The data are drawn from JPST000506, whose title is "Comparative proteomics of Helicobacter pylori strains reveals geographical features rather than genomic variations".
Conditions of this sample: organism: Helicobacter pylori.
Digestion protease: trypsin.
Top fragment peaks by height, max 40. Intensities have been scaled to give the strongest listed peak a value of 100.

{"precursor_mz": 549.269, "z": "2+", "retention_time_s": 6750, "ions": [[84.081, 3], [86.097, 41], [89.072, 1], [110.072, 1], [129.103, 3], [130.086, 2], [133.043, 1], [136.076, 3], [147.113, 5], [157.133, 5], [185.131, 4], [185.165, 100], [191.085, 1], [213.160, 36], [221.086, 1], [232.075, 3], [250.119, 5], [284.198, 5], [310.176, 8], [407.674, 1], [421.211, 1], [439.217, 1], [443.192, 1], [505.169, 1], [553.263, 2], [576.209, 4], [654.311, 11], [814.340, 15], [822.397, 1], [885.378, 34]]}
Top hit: VLAC[+57.0215]TNEYK
ID confidence: secure, 99%
Elemental formula: C47H76N12O16S
Monoisotopic mass: 1096.5223 Da
Backbone bonds with an ion: 7 of 8
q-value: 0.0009
From protein: ATP synthase gamma chain (atpG, P56082)
Organism: Helicobacter pylori
Measured neutral mass: 1096.523 Da
Peak identities:
84.081 immonium K-NH3
86.097 immonium L/I
129.103 y1-H2O
130.086 y1-NH3
133.043 immonium C(cam)
136.076 immonium Y
147.113 y1
185.165 a2
213.160 b2
232.075 AC[+57.0215] internal
284.198 b3
310.176 y2
407.674 y6²⁺
421.211 y3-H2O
439.217 y3
443.192 y7²⁺
505.169 C[+57.0215]TNE internal
553.263 y4
654.311 y5
814.340 y6
885.378 y7